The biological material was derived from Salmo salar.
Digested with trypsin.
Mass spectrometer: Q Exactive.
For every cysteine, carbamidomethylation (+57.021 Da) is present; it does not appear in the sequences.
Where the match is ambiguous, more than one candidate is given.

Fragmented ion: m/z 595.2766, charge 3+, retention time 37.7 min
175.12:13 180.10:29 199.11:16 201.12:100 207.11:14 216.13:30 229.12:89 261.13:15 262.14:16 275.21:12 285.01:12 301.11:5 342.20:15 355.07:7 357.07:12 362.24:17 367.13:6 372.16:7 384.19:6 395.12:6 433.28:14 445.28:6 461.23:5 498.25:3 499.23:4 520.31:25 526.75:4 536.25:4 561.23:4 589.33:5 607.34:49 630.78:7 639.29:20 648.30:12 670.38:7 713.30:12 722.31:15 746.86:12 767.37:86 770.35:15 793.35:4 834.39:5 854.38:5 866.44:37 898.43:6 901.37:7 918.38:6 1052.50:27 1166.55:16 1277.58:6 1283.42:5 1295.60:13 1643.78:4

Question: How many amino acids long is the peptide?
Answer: Its length is 16 residues.

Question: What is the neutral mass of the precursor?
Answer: Multiplying (m/z − 1.00728) by 3 gives a neutral mass of 1782.808 Da.

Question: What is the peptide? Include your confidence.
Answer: VELM[+15.9949]ENGEVCSSASKK [99%]

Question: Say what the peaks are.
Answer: 201.12 is a2, 216.13 is int(SK), 229.12 is b2, 261.13 is int(LM[+15.9949]), 275.21 is y2, 301.11 is int(ENG), 342.20 is b3, 362.24 is y3, 384.19 is y7++, 433.28 is y4, 498.25 is y9++, 520.31 is y5, 526.75 is y10++, 589.33 is y6-H2O, 607.34 is y6, 639.29 is y12-H2O++, 648.30 is y12++, 713.30 is y13-NH3++, 767.37 is y7, 854.38 is b8-CH4SO, 866.44 is y8, 901.37 is b8-NH3, 918.38 is b8, 1052.50 is y10, 1166.55 is y11, 1277.58 is y12-H2O, 1295.60 is y12

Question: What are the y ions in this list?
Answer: y2, y3, y4, y5, y6, y7, y8, y9, y10, y11 and y12.

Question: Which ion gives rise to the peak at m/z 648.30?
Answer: The peak at m/z 648.30 is y12++: the last 12 residues (ENGEVCSSASKK), charge 2+.

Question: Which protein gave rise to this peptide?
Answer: Complement C3 (LOC106595495, A0A1S3QRL5), residues 868 to 883; it is shared, with other genes numbering 3.